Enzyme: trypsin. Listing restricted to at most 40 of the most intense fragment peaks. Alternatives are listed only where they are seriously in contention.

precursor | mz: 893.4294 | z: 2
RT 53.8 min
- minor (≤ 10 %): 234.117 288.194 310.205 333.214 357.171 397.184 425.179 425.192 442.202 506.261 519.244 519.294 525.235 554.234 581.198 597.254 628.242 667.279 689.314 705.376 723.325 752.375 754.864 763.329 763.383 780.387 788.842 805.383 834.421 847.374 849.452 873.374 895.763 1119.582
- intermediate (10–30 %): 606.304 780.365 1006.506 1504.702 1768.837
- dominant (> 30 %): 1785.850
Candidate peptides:
- FNYQNITAEVSADSVK - 90%
Mods: none
Elemental formula: C78H120N20O28
Monoisotopic mass: 1784.8581 Da
Error: -7.7 ppm
Bond coverage: 7 of 15
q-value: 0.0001
Observed mass: 1784.844 Da
Annotation: 333.21 -> y3, 397.18 -> a3, 425.18 -> b3, 606.30 -> y6, 667.28 -> b5, 705.38 -> y7, 752.38 -> a6, 763.33 -> b6-17, 780.37 -> b6, 834.42 -> y8, 1006.51 -> y10, 1119.58 -> y11, 1785.85 -> precursor